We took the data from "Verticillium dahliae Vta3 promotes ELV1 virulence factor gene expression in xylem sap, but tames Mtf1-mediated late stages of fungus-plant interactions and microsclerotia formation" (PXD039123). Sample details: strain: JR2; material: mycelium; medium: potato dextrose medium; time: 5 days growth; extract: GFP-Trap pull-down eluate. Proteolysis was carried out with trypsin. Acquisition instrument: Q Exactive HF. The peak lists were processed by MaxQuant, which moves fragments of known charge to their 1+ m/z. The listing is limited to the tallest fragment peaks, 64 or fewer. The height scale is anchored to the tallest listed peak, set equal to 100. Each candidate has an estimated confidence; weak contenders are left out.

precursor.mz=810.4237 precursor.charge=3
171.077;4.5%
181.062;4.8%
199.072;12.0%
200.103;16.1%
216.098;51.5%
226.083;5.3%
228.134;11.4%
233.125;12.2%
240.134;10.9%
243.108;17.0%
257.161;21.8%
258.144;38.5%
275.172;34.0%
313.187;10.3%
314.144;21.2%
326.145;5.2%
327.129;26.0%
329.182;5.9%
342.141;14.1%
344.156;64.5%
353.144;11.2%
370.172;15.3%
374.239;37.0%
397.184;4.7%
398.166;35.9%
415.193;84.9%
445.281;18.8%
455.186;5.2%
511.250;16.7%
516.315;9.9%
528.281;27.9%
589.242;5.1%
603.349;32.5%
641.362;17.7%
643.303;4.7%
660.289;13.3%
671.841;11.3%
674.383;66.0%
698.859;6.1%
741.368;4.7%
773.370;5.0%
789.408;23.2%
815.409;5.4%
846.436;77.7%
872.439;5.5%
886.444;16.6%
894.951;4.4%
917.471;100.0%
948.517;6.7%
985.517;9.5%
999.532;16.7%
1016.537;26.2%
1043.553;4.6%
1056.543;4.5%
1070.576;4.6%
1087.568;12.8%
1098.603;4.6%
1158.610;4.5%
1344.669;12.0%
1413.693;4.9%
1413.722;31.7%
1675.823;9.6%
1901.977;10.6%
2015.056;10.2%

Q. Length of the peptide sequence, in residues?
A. The peptide is 25 residues long.

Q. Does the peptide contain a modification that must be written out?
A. Yes - deamidation on N18.

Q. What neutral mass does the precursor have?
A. Computed: 2428.249 Da. Method: (m/z − 1.00728) × 3.

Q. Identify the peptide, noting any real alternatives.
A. TNQAILIGHHGEAAVAGN(deam)ASAAVQK (99%)

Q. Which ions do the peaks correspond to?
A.
m/z 917.471: y10+
m/z 415.193: b4+
m/z 846.436: y9+
m/z 674.383: y7+
m/z 344.156: b3+
m/z 216.098: b2+
m/z 258.144: y2-NH3+
m/z 374.239: y3+
m/z 398.166: b4-NH3+
m/z 275.172: y2+
m/z 603.349: y6+
m/z 1413.722: b14+
m/z 528.281: b5+
m/z 1016.537: y11+
m/z 327.129: b3-NH3+
m/z 789.408: y8+
m/z 257.161: y2-H2O+
m/z 314.144: internal-NQA
m/z 445.281: y4+
m/z 641.362: b6+
m/z 243.108: internal-NQ
m/z 511.250: b5-NH3+
m/z 999.532: y21-NH3++
m/z 886.444: y19-NH3++
m/z 200.103: internal-QA
m/z 1087.568: y12+
m/z 199.072: b2-NH3+
m/z 1344.669: y15+
m/z 228.134: internal-VQ
m/z 671.841: b13++
m/z 1901.977: y20+
m/z 313.187: internal-QAI
m/z 2015.056: y21+
m/z 516.315: y5+
m/z 1675.823: y18+
m/z 948.517: b9+
m/z 698.859: b14-NH3++
m/z 329.182: y7-NH3++
m/z 326.145: b3-H2O+
m/z 741.368: y16++
m/z 397.184: b4-H2O+
m/z 1043.553: y22++
m/z 1158.610: y13+
m/z 894.951: y19++

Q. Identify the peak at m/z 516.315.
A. The peak at m/z 516.315 is assigned to y5+, which represents the last 5 residues (AAVQK), charge 1+.